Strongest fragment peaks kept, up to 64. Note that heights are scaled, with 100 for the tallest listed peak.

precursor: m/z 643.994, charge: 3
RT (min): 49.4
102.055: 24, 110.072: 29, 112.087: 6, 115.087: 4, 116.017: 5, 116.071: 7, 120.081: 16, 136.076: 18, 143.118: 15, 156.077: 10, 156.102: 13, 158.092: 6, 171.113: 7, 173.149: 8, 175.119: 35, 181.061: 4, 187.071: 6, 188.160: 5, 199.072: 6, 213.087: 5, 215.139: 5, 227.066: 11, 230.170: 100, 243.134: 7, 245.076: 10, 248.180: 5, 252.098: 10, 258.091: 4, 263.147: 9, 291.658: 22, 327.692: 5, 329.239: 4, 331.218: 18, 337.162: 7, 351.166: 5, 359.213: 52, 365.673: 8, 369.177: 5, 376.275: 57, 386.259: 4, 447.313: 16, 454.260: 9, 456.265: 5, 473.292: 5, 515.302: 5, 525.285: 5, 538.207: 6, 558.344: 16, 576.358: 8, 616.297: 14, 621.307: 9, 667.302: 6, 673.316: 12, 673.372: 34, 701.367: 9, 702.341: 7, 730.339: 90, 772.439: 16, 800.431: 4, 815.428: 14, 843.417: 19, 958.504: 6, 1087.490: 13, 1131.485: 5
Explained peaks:
imm(E): 102.06
int. GL-CO: 143.12
int. GL: 171.11
int. DA: 187.07
int. N[Ammonia-loss]E-CO: 199.07
int. LE-CO: 215.14
int. N[Ammonia-loss]E: 227.07
intact tag: 230.17
int. LE: 243.13
int. ED: 245.08
int. PC[Carbamidomethyl]: 258.09
a1: 331.22
b1: 359.21
y1: 376.28
y2: 447.31
b2: 456.27
y3-H2O: 558.34
y3: 576.36
b3: 616.30
b4: 673.32
y4: 673.37
a5: 702.34
b5: 730.34
y5: 772.44
a6: 815.43
b6: 843.42
y7: 958.50
b8: 1087.49
Likeliest peptide: [TMT6plex]-EPC[Carbamidomethyl]GGLEDAVN[Ammonia-loss]EAK[TMT6plex] [0.75]

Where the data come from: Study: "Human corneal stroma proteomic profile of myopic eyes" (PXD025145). Organism(s): Homo sapiens. Cross-sectional case-control study comparing the corneal stroma proteome of eyes with low versus high myopia, using lenticules removed during small incision lenticule extraction surgery. Nine eyes per group were pooled into three mixtures per group, labelled with TMT and analysed together in one multiplex split into fractions; key proteins were validated by PRM. The sample: run type: fraction series; material: corneal stroma tissue (surgical lenticule); clinical group: myopia; tmt channels: low myopia (3 pools) and high myopia (3 pools); fraction: fraction 2. Protease for the digest: trypsin. MS instrument: Q Exactive | fragmentation: HCD.